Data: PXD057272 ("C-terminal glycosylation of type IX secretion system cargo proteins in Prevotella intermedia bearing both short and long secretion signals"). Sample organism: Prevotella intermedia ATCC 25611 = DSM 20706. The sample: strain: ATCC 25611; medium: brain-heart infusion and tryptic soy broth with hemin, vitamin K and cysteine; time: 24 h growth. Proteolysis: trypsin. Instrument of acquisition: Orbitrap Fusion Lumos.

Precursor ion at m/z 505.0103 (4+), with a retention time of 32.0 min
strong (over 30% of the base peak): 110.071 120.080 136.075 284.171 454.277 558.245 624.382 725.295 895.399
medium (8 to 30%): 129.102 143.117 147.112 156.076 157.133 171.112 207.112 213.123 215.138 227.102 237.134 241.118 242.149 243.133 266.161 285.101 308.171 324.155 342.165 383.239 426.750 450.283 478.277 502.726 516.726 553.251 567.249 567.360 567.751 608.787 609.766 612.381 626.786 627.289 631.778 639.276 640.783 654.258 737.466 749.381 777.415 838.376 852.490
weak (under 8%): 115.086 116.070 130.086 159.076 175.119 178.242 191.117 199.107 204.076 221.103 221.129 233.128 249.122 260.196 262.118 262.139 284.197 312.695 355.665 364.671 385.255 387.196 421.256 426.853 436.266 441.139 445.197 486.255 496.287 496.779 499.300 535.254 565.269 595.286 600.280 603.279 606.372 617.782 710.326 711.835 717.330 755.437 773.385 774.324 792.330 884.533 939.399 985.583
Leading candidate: HM[+15.9949]SEKYPE[+14.0157]TFIGIAVHK [80%]; else H[+15.9949]MSEKYPE[+14.0157]TFIGIAVHK [5%]
Fragment assignments for the leading candidate:
110.071 → imm(H)
120.080 → imm(F)
129.102 → y1-H2O
130.086 → y1-NH3
136.075 → imm(Y)
143.117 → int. IG-CO
147.112 → y1
171.112 → int. IG
213.123 → int. PE[+14.0157]-CO
221.103 → b2-CH4SO
221.129 → int. TF-CO
237.134 → int. VH
241.118 → int. PE[+14.0157]
242.149 → int. GIA
249.122 → int. TF
266.161 → y2-H2O
284.171 → y2
284.197 → int. IGI
285.101 → b2
308.171 → int. AVH
312.695 → y6++
324.155 → int. PE[+14.0157]T-H2O
342.165 → int. PE[+14.0157]T
383.239 → y3
421.256 → int. IAVH
436.266 → y4-H2O
445.197 → b7++
454.277 → y4
516.726 → b8++
558.245 → b9-H2O++
565.269 → b5-CH4SO
567.249 → b9++
567.360 → y5
567.751 → b9++ iso1
624.382 → y6
631.778 → b10-H2O++
640.783 → b10++
717.330 → b12-NH3++
737.466 → y7
774.324 → b6-H2O
792.330 → b6
884.533 → y8
985.583 → y9